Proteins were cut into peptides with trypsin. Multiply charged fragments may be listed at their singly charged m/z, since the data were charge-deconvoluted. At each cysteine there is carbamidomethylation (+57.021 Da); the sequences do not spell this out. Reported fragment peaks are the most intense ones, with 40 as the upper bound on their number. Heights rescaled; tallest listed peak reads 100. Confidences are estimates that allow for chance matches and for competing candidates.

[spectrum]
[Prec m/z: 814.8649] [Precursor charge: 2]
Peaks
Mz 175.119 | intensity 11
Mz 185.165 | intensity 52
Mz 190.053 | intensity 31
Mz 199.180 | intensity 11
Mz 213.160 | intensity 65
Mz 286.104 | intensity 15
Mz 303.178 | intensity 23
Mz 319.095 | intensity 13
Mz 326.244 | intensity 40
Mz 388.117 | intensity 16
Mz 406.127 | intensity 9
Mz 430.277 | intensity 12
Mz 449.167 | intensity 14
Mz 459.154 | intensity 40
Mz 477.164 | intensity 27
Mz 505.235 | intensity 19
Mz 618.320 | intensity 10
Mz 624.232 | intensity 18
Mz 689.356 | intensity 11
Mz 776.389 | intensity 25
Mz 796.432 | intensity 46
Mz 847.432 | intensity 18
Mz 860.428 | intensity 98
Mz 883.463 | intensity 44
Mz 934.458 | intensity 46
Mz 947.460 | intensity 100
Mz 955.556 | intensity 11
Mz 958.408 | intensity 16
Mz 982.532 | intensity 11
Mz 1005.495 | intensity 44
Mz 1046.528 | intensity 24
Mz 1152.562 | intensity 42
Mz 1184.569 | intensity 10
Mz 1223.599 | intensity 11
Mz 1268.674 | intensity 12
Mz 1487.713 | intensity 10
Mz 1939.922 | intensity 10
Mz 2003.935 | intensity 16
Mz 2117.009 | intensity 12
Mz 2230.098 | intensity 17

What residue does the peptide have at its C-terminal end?
It is arginine (R).

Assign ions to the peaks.
- y1, 175.119
- y2, 303.178
- y4, 505.235
- y5, 618.320
- y6, 689.356
- y7, 776.389
- y8, 847.432
- y9, 934.458
- y10, 1005.495
- y11, 1152.562
- y12, 1223.599
- b1, 190.053
- b2, 319.095
- b3, 406.127
- b4, 477.164
- b5, 624.232
- b3-H2O, 388.117
- b4-H2O, 459.154
- a4, 449.167

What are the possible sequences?
[Acetyl]-M[Oxidation]ESAFASASAISDQR
Assignment confidence: 0.99